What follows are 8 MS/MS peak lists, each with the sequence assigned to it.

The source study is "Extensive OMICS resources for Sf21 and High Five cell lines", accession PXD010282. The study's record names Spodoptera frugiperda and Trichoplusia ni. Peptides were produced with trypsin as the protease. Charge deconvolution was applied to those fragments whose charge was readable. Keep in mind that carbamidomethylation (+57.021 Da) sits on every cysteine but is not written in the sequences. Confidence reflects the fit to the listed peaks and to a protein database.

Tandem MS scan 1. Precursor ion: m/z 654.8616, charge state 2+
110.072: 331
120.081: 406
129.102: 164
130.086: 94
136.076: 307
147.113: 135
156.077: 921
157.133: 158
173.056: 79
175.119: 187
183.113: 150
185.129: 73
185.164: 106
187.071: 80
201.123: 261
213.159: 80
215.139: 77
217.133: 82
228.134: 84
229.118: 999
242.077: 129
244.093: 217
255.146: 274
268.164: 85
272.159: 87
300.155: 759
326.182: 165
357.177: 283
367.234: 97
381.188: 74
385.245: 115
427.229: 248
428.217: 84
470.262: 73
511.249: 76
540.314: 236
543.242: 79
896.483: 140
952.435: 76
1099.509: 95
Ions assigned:
156.077  y1
255.146  y2
326.182  y3
427.229  y4
540.314  y5
896.483  y8
229.118  b2
300.155  b3
201.123  a2
272.159  a3
157.133  internal AL-28
185.129  internal AL
187.071  internal DA
215.139  internal IT
228.134  internal LN
244.093  internal NE
357.177  internal LNE
385.245  internal ITAV
428.217  internal ALNE
470.262  internal LNEI
110.072  imm. H
Leading candidate: IDALNEIITAVH
Confidence in the match: very high, 99%
Formula: C58H97N15O19 | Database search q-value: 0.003 | Measured neutral mass: 1307.709 Da | Order not fixed by the main ion series: I1-D2, N5-I7

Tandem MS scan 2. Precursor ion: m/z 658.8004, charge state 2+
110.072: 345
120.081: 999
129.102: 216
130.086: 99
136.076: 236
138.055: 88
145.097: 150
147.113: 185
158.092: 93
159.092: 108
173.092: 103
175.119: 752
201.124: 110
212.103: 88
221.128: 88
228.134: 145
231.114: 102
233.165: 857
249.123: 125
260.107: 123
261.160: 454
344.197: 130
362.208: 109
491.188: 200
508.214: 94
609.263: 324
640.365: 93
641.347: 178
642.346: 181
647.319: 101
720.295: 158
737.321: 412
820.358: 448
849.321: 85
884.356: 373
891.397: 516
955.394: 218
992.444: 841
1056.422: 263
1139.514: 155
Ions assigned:
175.119  y1
508.214  y3
609.263  y4
737.321  y5
884.356  y6
955.394  y7
261.160  b2
362.208  b3
158.092  y1-17
491.188  y3-17
720.295  y5-17
820.358  y6-64
891.397  y7-64
992.444  y8-64
1139.514  y9-64
344.197  b3-18
233.165  a2
145.097  internal TA-28
173.092  internal TA
221.128  internal FT-28
231.114  internal FT-18
249.123  internal FT
120.081  imm. F
159.092  imm. W
Leading candidate: IFTAM[Oxidation]QTW[Dioxidation]DR
Confidence in the match: high, 90%
Formula: C57H85N15O19S | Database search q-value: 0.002 | Measured neutral mass: 1315.586 Da | Order not fixed by the main ion series: I1-F2, W8-D9

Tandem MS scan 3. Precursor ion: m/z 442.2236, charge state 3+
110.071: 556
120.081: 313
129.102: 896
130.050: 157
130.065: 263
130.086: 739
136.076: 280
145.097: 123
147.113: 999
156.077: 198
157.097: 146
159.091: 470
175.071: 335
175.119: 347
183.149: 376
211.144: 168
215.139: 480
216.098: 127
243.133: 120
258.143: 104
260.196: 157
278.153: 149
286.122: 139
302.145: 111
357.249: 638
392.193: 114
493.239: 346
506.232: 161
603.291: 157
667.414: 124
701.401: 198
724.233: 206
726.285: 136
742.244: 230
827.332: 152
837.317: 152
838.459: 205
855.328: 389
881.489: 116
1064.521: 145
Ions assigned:
147.113  y1
260.196  y2
357.249  y3
701.401  y6
838.459  y7
243.133  b2
855.328  b7
129.102  y1-18
130.086  y1-17
1064.521  y9-18
837.317  b7-18
215.139  a2
827.332  a7
183.149  internal IP-28
211.144  internal IP
110.071  imm. H
Leading candidate: LEEDHACIPIK
Confidence in the match: very high, 99%
Formula: C57H93N15O19S | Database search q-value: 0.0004 | Measured neutral mass: 1323.649 Da | Order not fixed by the main ion series: L1-E2, E3-D4, A6-C7

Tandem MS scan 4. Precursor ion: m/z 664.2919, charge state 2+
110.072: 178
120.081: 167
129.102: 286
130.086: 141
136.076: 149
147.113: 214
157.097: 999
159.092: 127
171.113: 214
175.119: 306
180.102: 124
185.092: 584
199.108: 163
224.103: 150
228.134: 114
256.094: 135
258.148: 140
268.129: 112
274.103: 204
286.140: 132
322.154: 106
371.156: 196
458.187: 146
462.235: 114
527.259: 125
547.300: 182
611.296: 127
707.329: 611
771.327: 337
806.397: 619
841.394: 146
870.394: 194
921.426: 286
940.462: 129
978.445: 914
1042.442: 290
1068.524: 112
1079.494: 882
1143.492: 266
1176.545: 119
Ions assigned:
175.119  y1
322.154  y2
611.296  y4
771.327  y5
870.394  y6
1042.442  y8
1143.492  y9
185.092  b2
286.140  b3
458.187  b5
547.300  y4-64
707.329  y5-64
806.397  y6-64
921.426  y7-64
978.445  y8-64
1079.494  y9-64
1176.545  y10-64
268.129  b3-18
157.097  a2
258.148  a3
256.094  internal TGD-18
274.103  internal TGD
371.156  internal PTGD
159.092  imm. W
Leading candidate: SPTGDVCW[Trp->Kynurenin]VM[Oxidation]R
Confidence in the match: high, 90%
Formula: C54H86N16O19S2 | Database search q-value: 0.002 | Measured neutral mass: 1326.569 Da | Order not fixed by the main ion series: S1-P2, G4-D5, W8-V9

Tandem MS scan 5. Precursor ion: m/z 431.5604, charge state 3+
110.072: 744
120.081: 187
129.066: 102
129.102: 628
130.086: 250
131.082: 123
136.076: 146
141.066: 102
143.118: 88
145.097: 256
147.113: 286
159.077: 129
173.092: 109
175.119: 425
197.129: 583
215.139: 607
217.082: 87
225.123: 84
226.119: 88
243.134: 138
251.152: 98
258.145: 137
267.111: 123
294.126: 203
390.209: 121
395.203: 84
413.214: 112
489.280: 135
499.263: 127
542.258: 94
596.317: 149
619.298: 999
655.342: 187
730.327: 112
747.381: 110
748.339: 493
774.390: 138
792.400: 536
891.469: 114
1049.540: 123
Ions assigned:
147.113  y1
413.214  y3
542.258  y4
655.342  y5
792.400  y6
891.469  y7
1049.540  y9
243.134  b2
129.102  y1-18
130.086  y1-17
258.145  y2-18
395.203  y3-18
774.390  y6-18
225.123  b2-18
215.139  a2
110.072  imm. H
Leading candidate: ELSAVHLEHEK with an M+1 precursor
Confidence in the match: very high, 99%
Formula: C56H90N16O19 | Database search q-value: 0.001 | Measured neutral mass: 1291.659 Da (M+1 peak) | Order not fixed by the main ion series: E1-L2, S3-A4, H9-E10

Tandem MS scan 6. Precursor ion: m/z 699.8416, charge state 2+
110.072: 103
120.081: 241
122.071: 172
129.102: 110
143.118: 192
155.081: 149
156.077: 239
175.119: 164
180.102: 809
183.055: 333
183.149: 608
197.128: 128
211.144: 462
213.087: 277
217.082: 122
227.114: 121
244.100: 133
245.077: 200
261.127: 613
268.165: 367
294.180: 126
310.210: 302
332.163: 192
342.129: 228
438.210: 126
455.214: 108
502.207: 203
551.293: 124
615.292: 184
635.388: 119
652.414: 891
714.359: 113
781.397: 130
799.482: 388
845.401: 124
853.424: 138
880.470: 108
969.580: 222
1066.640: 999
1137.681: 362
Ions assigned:
156.077  y1
227.114  y2
502.207  y5
615.292  y6
714.359  y7
845.401  y8
245.077  b2
342.129  b3
455.214  b4
438.210  y5-64
551.293  y6-64
781.397  y8-64
880.470  y9-64
217.082  a2
110.072  imm. H
Leading candidate: DEPIVMVIGAM[Oxidation]AH
Confidence in the match: very high, 99%
Formula: C60H99N15O19S2 | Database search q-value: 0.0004 | Measured neutral mass: 1397.669 Da | Order not fixed by the main ion series: D1-E2, G9-M11

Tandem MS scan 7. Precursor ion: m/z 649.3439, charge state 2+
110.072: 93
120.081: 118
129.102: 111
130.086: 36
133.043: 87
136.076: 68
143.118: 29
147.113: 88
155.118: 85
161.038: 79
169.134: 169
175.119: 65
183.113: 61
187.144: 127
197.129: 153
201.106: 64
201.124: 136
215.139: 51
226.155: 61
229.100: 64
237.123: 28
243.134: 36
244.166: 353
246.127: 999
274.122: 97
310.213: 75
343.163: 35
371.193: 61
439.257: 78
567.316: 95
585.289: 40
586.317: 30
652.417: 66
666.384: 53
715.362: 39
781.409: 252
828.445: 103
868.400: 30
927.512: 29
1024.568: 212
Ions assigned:
147.113  y1
244.166  y2
586.317  y5
715.362  y6
828.445  y7
927.512  y8
1024.568  y9
274.122  b2
129.102  y1-18
130.086  y1-17
226.155  y2-18
133.043  a1
246.127  a2
169.134  internal PV-28
197.129  internal PV
215.139  internal LE-28
243.134  internal LE
310.213  internal IPV
343.163  internal QVD
371.193  internal LEQ
439.257  internal PVLE
567.316  internal PVLEQ
666.384  internal PVLEQV
Leading candidate: CIPVLEQVDPK
Confidence in the match: very high, 99%
Formula: C57H96N14O18S | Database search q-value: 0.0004 | Measured neutral mass: 1296.673 Da | Order not fixed by the main ion series: C1-I2, Q7-D9

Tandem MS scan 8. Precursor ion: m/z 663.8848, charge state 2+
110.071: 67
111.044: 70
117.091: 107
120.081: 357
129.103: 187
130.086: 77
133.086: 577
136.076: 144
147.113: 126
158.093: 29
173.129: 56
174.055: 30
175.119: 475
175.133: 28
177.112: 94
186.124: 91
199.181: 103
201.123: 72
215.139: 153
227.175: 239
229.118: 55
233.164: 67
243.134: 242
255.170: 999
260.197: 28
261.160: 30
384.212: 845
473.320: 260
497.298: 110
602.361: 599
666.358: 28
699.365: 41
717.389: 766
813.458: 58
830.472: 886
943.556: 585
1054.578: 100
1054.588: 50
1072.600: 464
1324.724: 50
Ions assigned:
175.119  y1
473.320  y4
602.361  y5
717.389  y6
830.472  y7
943.556  y8
1072.600  y9
255.170  b2
384.212  b3
497.298  b4
158.093  y1-17
1054.588  y9-18
227.175  a2
201.123  internal LD-28
215.139  internal IE-28
229.118  internal LD
243.134  internal IE
Leading candidate: [Formyl]-LIELLDEGLKR
Confidence in the match: high, 85%
Formula: C59H103N15O19 | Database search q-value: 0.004 | Measured neutral mass: 1325.755 Da | Order not fixed by the main ion series: L1-I2, G8-K10